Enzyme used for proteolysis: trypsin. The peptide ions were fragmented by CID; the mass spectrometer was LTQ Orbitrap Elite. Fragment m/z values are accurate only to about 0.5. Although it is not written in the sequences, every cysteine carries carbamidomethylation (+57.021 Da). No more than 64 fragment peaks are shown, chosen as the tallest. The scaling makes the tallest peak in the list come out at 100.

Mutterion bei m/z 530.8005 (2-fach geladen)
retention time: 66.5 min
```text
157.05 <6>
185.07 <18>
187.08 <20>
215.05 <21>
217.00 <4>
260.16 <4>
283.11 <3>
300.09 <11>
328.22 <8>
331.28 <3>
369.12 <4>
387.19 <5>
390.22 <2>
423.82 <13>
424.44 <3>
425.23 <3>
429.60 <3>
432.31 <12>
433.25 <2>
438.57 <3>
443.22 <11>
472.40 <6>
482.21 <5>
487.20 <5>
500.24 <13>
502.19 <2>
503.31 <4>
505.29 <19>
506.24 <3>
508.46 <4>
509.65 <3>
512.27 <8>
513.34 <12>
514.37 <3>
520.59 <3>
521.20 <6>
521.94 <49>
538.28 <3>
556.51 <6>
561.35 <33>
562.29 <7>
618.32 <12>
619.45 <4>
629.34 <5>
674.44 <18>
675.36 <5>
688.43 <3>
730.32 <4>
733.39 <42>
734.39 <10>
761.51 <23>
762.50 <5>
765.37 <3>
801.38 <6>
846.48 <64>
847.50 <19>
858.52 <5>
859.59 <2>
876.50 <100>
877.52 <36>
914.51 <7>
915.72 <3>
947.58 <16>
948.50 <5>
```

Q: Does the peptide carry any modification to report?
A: Negative.

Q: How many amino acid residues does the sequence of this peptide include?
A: A total of 10 residues.

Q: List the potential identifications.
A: LADSLETALK
Confidence: 0.99

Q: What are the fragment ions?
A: 876.50 = y8, 521.94 = precursor-H2O++, 877.52 = y8 iso1, 561.35 = y5, 761.51 = y7, 185.07 = b2, 674.44 = y6, 947.58 = y9, 500.24 = b5, 432.31 = y4, 300.09 = b3, 562.29 = y5 iso1, 914.51 = b9, 801.38 = b8, 482.21 = b5-H2O, 387.19 = b4, 629.34 = b6, 948.50 = y9 iso1, 762.50 = y7 iso1, 675.36 = y6 iso1, 858.52 = y8-H2O, 260.16 = y2, 730.32 = b7, 369.12 = b4-H2O, 331.28 = y3, 859.59 = y8-H2O iso1, 433.25 = y4 iso1